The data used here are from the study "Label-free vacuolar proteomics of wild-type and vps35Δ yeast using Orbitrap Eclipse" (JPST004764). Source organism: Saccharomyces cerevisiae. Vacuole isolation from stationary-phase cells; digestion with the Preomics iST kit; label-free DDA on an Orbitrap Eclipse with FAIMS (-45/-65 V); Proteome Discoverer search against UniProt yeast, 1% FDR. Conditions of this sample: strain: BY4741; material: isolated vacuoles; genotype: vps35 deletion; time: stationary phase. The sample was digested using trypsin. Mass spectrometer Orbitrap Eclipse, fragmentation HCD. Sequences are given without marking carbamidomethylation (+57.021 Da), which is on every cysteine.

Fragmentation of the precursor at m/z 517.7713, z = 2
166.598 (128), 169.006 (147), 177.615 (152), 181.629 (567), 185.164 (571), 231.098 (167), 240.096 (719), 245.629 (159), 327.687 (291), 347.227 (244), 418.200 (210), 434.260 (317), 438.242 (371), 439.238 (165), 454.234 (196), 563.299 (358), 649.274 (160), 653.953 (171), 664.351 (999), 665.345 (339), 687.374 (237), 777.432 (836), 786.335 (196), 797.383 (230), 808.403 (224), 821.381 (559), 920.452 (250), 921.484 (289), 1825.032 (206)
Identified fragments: b2-H2O 240.096 | y3 347.227 | y4 434.260 | y5 563.299 | y6 664.351 | y7 777.432
Hits:
* EQLTESSIK (firm)
Modifications: none | Calculated monoisotopic mass: 1033.5292 Da | Mass error: -1.1 ppm | Matched intensity: 37% | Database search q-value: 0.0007 | Neutral mass: 1033.528 Da